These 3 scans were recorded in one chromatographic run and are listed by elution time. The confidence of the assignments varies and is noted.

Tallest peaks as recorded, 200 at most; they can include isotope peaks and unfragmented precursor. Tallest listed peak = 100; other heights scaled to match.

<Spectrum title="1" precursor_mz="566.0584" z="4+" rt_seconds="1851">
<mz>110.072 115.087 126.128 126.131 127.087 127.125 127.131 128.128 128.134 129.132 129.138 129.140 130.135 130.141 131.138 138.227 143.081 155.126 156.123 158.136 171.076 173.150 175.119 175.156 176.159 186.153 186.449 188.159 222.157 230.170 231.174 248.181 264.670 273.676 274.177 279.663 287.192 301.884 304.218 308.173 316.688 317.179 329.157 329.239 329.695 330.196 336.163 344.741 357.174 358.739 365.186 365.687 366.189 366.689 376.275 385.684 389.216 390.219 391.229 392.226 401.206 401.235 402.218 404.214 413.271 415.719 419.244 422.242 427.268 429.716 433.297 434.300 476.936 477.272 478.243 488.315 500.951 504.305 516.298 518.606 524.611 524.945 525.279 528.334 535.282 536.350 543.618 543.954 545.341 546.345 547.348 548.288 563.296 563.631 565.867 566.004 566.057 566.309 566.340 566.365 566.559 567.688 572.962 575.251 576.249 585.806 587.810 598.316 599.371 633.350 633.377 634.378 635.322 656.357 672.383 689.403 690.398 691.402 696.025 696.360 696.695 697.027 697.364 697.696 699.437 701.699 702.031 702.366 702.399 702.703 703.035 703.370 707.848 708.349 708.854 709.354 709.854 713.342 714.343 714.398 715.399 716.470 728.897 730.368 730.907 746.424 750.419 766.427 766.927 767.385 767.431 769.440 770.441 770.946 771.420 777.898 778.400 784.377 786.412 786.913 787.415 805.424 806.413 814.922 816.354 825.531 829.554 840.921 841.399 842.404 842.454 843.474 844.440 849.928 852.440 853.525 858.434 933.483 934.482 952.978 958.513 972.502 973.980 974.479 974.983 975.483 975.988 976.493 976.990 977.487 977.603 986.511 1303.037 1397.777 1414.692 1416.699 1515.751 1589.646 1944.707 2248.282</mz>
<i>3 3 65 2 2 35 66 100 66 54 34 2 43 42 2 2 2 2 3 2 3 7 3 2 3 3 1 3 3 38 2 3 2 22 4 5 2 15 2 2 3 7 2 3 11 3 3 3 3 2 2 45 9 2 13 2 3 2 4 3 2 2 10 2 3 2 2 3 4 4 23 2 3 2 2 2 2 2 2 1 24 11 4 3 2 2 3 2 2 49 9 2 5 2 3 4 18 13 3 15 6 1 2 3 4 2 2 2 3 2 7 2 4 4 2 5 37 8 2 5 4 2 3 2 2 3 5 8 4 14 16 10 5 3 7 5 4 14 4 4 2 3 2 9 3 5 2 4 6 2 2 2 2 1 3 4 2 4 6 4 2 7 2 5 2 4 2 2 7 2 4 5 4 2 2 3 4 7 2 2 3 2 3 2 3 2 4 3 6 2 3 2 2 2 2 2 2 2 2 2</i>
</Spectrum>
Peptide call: [TMT6plex]-GDRGDAGP[Oxidation]K[TMT6plex]GADGSP[Oxidation]GK[TMT6plex] (prob. 75%)
Fragment matches: y1 376.28, y2 433.30, y3 546.35, y3++ 273.68, y4 633.38, y5 690.40, y6 805.42, y8 933.48, y10++ 702.40, y11++ 730.91, y12++ 766.43, b1 287.19, b2 402.22, b3++ 279.66, b4++ 308.17, b5 730.37, b5++ 365.69, b6++ 401.21, b7 858.43, b7++ 429.72, b11++ 728.90, b12++ 786.41, b12+++ 524.61, b13++ 814.92, b13+++ 543.62, y3-H2O 528.33, y5-H2O 672.38, b4-NH3 598.32, b5-NH3 713.34, b5-NH3++ 357.17, b6-NH3 784.38, b7-NH3 841.40, b9-NH3++ 656.36, b12-NH3++ 777.90, b13-NH3++ 806.41, b14-NH3++ 849.93, precursor++++ 566.06, internal-GP[Oxidation]-CO 143.08, internal-GP[Oxidation] 171.08, internal-DRG 329.16, internal-AGP[Oxidation]K[TMT6plex] 599.37, internal-P[Oxidation]K[TMT6plex]GAD 714.40, internal-P[Oxidation]K[TMT6plex]GADG 771.42, intact tag 230.17, tag reporter 126.13, tag reporter 126.13, tag reporter 127.13, tag reporter 127.13, tag reporter 128.13, tag reporter 128.13, tag reporter 129.13, tag reporter 129.14, tag reporter 129.14, tag reporter 130.14, tag reporter 130.14, tag reporter 131.14, intact tag 13C 231.17, y3++ 13C 274.18, b5++ 13C 366.19, b5++ 13C2 366.69, y2 13C 434.30, b12+++ 13C 524.95, b12+++ 13C2 525.28, b13+++ 13C 543.95, y3 13C 547.35, precursor++++ 13C 566.31, precursor++++ 13C2 566.56, y4 13C 634.38, y5 13C 691.40, b5-NH3 13C 714.34, internal-P[Oxidation]K[TMT6plex]GAD 13C 715.40, y12++ 13C 766.93, y12++ 13C2 767.43, b12-NH3++ 13C 778.40, b12++ 13C 786.91, b12++ 13C2 787.42, b7-NH3 13C 842.40, y8 13C 934.48

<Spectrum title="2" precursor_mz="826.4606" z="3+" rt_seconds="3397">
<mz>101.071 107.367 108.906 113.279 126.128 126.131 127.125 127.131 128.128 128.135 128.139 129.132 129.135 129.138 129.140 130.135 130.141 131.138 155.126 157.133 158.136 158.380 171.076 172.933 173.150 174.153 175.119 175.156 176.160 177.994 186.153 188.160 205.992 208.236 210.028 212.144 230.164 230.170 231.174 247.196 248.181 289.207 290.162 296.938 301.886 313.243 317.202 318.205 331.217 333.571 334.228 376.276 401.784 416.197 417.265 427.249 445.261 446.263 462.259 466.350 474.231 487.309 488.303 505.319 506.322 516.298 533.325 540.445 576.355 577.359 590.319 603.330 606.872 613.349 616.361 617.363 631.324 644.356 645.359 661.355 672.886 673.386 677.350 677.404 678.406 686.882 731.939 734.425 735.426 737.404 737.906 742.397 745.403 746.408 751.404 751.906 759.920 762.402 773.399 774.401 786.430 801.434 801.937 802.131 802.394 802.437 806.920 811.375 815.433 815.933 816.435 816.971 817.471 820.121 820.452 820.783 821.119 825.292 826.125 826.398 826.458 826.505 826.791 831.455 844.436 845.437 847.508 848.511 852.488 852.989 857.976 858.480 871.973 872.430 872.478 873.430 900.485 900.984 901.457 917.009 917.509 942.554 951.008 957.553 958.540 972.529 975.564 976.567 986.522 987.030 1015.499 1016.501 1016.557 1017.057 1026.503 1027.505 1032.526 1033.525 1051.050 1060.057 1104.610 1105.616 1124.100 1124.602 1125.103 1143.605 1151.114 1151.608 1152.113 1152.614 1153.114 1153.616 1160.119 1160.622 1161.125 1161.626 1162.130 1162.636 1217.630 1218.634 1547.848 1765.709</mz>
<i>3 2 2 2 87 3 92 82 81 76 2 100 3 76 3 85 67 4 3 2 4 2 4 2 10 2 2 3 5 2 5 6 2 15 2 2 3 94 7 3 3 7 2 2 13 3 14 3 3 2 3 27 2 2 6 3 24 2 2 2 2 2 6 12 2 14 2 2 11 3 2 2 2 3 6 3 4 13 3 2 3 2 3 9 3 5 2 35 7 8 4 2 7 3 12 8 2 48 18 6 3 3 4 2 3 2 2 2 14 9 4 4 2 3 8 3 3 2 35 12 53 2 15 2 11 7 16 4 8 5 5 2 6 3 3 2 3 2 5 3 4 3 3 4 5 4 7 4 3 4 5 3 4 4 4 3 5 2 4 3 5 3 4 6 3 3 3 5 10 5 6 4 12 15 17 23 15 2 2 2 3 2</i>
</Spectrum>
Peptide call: [TMT6plex]-SQAQEAGNK[TMT6plex]EQLGTAEK[TMT6plex] with an M+1 precursor (prob. 99%)
Fragment matches: y1 376.28, y2 505.32, y3 576.36, y4 677.40, y5 734.43, y6 847.51, y7 975.56, y8 1104.61, y11++ 816.97, y12++ 852.49, y13++ 917.01, y15++ 1016.56, b1 317.20, b2 445.26, b3 516.30, b4 644.36, b5 773.40, b6 844.44, b7 901.46, b8 1015.50, b9++ 686.88, b10++ 751.40, b11++ 815.43, b12++ 871.97, b13++ 900.49, b14++ 951.01, b15++ 986.52, b16++ 1051.05, y2-H2O 487.31, y7-H2O 957.55, y7-NH3 958.54, y14-NH3++ 972.53, b2-H2O 427.25, b10-H2O++ 742.40, b11-NH3++ 806.92, a1 289.21, a2 417.27, a3 488.30, a4 616.36, a5 745.40, a6 816.44, precursor-H2O+++ 820.12, precursor-NH3+++ 820.45, precursor+++ 826.13, immonium Q 101.07, intact tag 230.17, tag reporter 126.13, tag reporter 126.13, tag reporter 127.13, tag reporter 127.13, tag reporter 128.13, tag reporter 128.14, tag reporter 128.14, tag reporter 129.13, tag reporter 129.14, tag reporter 129.14, tag reporter 129.14, tag reporter 130.14, tag reporter 130.14, tag reporter 131.14, intact tag 13C 231.17, b1 13C 318.21, b2 13C 446.26, y2 13C 506.32, y3 13C 577.36, a4 13C 617.36, b4 13C 645.36, y4 13C 678.41, y5 13C 735.43, a5 13C 746.41, b10++ 13C 751.91, b5 13C 774.40, b11++ 13C 815.93, y11++ 13C 817.47, precursor-NH3+++ 13C 820.78, precursor-NH3+++ 13C2 821.12, precursor+++ 13C 826.46, precursor+++ 13C2 826.79, b6 13C 845.44, y6 13C 848.51, y12++ 13C 852.99, b12++ 13C 872.48, b13++ 13C 900.98, y13++ 13C 917.51, y7 13C 976.57, b15++ 13C 987.03, b8 13C 1016.50, y15++ 13C 1017.06, y8 13C 1105.62

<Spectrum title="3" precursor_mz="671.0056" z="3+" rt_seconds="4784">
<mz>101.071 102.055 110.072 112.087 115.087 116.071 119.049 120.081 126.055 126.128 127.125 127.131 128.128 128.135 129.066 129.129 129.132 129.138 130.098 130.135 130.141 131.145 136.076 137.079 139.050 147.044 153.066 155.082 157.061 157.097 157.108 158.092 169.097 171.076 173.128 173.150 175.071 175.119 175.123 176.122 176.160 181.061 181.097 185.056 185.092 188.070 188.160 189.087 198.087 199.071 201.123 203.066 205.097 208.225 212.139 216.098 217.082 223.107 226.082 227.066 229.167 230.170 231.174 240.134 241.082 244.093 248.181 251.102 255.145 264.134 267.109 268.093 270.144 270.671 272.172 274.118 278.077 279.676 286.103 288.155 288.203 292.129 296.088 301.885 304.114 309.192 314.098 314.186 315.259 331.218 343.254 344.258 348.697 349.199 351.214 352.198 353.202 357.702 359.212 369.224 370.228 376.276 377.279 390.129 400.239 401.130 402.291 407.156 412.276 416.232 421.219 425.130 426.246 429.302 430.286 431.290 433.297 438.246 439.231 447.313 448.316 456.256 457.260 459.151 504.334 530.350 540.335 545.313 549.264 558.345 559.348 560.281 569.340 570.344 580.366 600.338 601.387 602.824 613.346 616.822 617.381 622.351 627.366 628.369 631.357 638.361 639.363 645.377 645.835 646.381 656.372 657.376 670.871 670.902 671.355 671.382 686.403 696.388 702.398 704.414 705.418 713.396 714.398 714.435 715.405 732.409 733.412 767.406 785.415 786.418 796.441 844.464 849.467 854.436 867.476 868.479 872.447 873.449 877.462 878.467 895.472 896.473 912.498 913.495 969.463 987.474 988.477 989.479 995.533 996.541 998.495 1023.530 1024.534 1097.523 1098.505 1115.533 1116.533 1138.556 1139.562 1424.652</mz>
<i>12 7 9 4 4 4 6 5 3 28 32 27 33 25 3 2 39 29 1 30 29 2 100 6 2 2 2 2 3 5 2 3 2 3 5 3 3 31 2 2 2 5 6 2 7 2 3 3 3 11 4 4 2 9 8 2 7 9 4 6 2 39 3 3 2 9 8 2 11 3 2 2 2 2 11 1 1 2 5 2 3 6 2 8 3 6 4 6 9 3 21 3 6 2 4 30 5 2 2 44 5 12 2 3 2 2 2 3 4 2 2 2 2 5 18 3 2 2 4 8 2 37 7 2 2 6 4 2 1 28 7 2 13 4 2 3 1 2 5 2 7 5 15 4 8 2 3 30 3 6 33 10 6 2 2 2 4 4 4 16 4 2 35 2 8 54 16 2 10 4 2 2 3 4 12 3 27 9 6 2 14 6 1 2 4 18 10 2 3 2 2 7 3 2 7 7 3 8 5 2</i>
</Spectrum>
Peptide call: [TMT6plex]-LSQSSYQDSESLSPPR with an M+1 precursor (prob. 99%)
Fragment matches: y1 175.12, y2 272.17, y3 369.22, y4 456.26, y5 569.34, y6 656.37, y7 785.42, y8 872.45, y9 987.47, y10 1115.53, b1 343.25, b2 430.29, b3 558.35, b4 645.38, b5 732.41, b6 895.47, b7 1023.53, b8 1138.56, y1-H2O 157.11, y1-NH3 158.09, y2-NH3 255.15, y3-H2O 351.21, y3-NH3 352.20, y4-H2O 438.25, y4-NH3 439.23, y6-H2O 638.36, y7-H2O 767.41, y8-H2O 854.44, y9-H2O 969.46, y10-H2O 1097.52, y10-NH3 1098.51, y10-H2O++ 549.26, b2-H2O 412.28, b3-H2O 540.34, b4-H2O 627.37, b5-H2O 714.40, b6-H2O 877.46, a1 315.26, a2 402.29, a3 530.35, a4 617.38, a5 704.41, a6 867.48, a7 995.53, internal-SS-H2O 157.06, internal-SP-CO 157.10, internal-SL-CO 173.13, internal-SS 175.07, internal-DS-H2O 185.06, internal-SP 185.09, internal-SE-CO 189.09, internal-SQ-H2O 198.09, internal-SE-H2O 199.07, internal-SL 201.12, internal-DS 203.07, internal-SQ 216.10, internal-SE 217.08, internal-SY-CO 223.11, internal-QD 244.09, internal-SY 251.10, internal-YQ-CO 264.13, internal-SLS-H2O 270.14, internal-SES-H2O 286.10, internal-SLS 288.16, internal-YQ 292.13, internal-SES 304.11, internal-YQD 407.16, immonium Q 101.07, immonium E 102.06, immonium R-NH3 112.09, immonium Y 136.08, intact tag 230.17, tag reporter 126.13, tag reporter 127.13, tag reporter 127.13, tag reporter 128.13, tag reporter 128.14, tag reporter 129.13, tag reporter 129.13, tag reporter 129.14, tag reporter 130.14, tag reporter 130.14, tag reporter 131.15, immonium Y 13C 137.08, y1 13C 176.12, intact tag 13C 231.17, b1 13C 344.26, y3-NH3 13C 353.20, y3 13C 370.23, b2 13C 431.29, y4 13C 457.26, b3 13C 559.35, y5 13C 570.34, b4-H2O 13C 628.37, y6-H2O 13C 639.36, b4 13C 646.38, y6 13C 657.38, a5 13C 705.42, b5-H2O 13C 715.41, b5 13C 733.41, y7 13C 786.42, a6 13C 868.48, y8 13C 873.45, b6-H2O 13C 878.47, b6 13C 896.47, y9 13C 988.48, y9 13C2 989.48, a7 13C 996.54, b7 13C 1024.53, y10 13C 1116.53, b8 13C 1139.56

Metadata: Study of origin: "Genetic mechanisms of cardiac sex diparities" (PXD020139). This sample is of Mus musculus origin. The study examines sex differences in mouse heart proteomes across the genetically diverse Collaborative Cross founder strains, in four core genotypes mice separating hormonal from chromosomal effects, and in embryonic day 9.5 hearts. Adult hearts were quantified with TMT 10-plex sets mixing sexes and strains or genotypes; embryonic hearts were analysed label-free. Sample details: material: heart; mixed conditions: sexes and strains or genotypes in one TMT set; fraction: 3. Proteins were cut into peptides with trypsin. Fragmentation was carried out by HCD, with Q Exactive HF as the instrument.